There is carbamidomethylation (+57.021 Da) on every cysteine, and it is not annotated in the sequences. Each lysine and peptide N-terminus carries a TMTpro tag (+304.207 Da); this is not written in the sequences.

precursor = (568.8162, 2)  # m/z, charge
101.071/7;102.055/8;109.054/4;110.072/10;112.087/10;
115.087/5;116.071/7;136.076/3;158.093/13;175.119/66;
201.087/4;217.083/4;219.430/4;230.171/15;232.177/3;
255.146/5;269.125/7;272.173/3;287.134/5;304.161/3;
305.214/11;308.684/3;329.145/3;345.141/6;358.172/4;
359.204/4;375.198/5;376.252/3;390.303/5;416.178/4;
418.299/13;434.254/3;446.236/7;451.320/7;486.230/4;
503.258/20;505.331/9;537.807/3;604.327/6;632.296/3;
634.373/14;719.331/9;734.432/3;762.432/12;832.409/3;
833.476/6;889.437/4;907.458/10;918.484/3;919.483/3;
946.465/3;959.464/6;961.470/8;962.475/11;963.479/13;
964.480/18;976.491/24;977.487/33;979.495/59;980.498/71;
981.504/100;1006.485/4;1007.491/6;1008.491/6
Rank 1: LSEQAER, very high, 99%
Modified residues: only the fixed ones | Chemical formula: C41[13C]7H82N12[15N]2O17 | Explained intensity: 33% | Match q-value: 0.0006 | Measured neutral mass: 1135.618 Da
Peak identities:
101.071/7 immonium Q;102.055/8 immonium E;109.054/4 none;110.072/10 none;112.087/10 immonium R-NH3;
115.087/5 none;116.071/7 none;136.076/3 none;158.093/13 y(1)-NH3;175.119/66 y(1);
201.087/4 none;217.083/4 none;219.430/4 none;230.171/15 none;232.177/3 none;
255.146/5 none;269.125/7 none;272.173/3 none;287.134/5 y(2)-NH3;304.161/3 y(2);
305.214/11 intact tag;308.684/3 none;329.145/3 internal-EQA;345.141/6 internal-SEQ;358.172/4 y(3)-NH3;
359.204/4 none;375.198/5 y(3);376.252/3 none;390.303/5 a(1);416.178/4 internal-SEQA;
418.299/13 b(1);434.254/3 none;446.236/7 none;451.320/7 none;486.230/4 y(4)-NH3;
503.258/20 y(4);505.331/9 b(2);537.807/3 none;604.327/6 none;632.296/3 y(5);
634.373/14 b(3);719.331/9 y(6);734.432/3 a(4);762.432/12 b(4);832.409/3 none;
833.476/6 b(5);889.437/4 none;907.458/10 none;918.484/3 none;919.483/3 none;
946.465/3 none;959.464/6 none;961.470/8 none;962.475/11 none;963.479/13 none;
964.480/18 none;976.491/24 none;977.487/33 none;979.495/59 none;980.498/71 none;
981.504/100 none;1006.485/4 none;1007.491/6 none;1008.491/6 none

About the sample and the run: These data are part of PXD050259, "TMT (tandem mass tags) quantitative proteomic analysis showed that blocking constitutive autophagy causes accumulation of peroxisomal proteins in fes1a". Organism(s): Arabidopsis thaliana. The sample: material: seedlings; medium: MS solid medium. Protease: trypsin. Instrument used: Q Exactive HF. Fragmentation used: HCD.